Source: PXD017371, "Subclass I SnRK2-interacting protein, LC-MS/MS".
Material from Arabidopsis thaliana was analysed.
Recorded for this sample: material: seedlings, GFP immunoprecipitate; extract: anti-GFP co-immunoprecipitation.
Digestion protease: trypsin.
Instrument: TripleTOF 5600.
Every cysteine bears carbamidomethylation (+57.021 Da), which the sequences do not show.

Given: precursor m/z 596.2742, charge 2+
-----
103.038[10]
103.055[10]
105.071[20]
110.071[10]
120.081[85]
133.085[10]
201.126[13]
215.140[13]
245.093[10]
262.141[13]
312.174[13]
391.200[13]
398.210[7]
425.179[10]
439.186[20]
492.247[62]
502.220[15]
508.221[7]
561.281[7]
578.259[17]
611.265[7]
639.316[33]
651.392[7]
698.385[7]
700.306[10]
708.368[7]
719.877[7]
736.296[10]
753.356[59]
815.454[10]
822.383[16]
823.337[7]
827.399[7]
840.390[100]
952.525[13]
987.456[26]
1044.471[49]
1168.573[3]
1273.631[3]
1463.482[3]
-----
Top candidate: FGFSNFTESR
Estimated probability: 0.99
Modified residues: none | Theoretical neutral mass: 1190.5356 Da | Mass error: -1.5 ppm | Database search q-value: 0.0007 | Stretches of unproven order: E8-R10
Interpreted peaks:
* 120.08 = imm. F
* 391.20 = y3
* 492.25 = y4
* 639.32 = y5
* 700.31 = b6
* 753.36 = y6
* 822.38 = y7-H2O
* 840.39 = y7
* 987.46 = y8
* 1044.47 = y9